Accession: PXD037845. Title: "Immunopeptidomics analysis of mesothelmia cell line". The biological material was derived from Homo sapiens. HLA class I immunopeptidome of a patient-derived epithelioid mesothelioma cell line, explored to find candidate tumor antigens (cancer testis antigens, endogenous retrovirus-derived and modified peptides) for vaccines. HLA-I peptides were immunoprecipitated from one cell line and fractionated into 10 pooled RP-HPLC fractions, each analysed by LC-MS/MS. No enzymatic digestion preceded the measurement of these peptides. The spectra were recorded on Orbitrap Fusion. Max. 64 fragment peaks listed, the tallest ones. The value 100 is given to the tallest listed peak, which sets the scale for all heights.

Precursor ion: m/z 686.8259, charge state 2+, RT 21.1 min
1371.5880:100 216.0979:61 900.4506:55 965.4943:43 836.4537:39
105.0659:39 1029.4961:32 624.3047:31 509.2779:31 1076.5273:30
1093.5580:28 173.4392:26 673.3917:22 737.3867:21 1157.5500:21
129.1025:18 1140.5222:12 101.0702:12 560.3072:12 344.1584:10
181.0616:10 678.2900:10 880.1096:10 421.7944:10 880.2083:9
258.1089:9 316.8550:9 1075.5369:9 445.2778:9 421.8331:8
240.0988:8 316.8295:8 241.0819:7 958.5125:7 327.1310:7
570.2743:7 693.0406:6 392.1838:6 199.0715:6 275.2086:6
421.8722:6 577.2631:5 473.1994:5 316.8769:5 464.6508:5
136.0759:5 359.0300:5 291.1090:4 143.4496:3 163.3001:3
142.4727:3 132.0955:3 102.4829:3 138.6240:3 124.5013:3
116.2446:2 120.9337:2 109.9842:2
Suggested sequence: SQQEYLDSM(+15.99)KK
Reliability: 99%
Modifications: oxidation on M9 | Formula: C57H93N15O22S | Calculated mass: 1371.6340 Da | Precursor error: +2.3 ppm | Explained intensity: 57% | Bonds covered: 7 of 10 | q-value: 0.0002
Interpreted peaks:
1371.5880:100(unknown) 216.0979:61(b2) 900.4506:55(y7) 965.4943:43(y8-CH4SO) 836.4537:39(y7-CH4SO)
105.0659:39(unknown) 1029.4961:32(y8) 624.3047:31(y5) 509.2779:31(y4) 1076.5273:30(unknown)
1093.5580:28(y9-CH4SO) 173.4392:26(unknown) 673.3917:22(y6-CH4SO) 737.3867:21(y6) 1157.5500:21(y9)
129.1025:18(y1-H2O) 1140.5222:12(y9-NH3) 101.0702:12(immonium Q) 560.3072:12(y5-CH4SO) 344.1584:10(b3)
181.0616:10(unknown) 678.2900:10(unknown) 880.1096:10(unknown) 421.7944:10(unknown) 880.2083:9(unknown)
258.1089:9(unknown) 316.8550:9(unknown) 1075.5369:9(unknown) 445.2778:9(y4-CH4SO) 421.8331:8(unknown)
240.0988:8(unknown) 316.8295:8(unknown) 241.0819:7(unknown) 958.5125:7(unknown) 327.1310:7(b3-NH3)
570.2743:7(y9-H2O(2+)) 693.0406:6(unknown) 392.1838:6(internal-YLD) 199.0715:6(b2-NH3) 275.2086:6(y2)
421.8722:6(unknown) 577.2631:5(unknown) 473.1994:5(b4) 316.8769:5(unknown) 464.6508:5(unknown)
136.0759:5(immonium Y) 359.0300:5(unknown) 291.1090:4(unknown) 143.4496:3(unknown) 163.3001:3(unknown)
142.4727:3(unknown) 132.0955:3(unknown) 102.4829:3(unknown) 138.6240:3(unknown) 124.5013:3(unknown)
116.2446:2(unknown) 120.9337:2(unknown) 109.9842:2(unknown)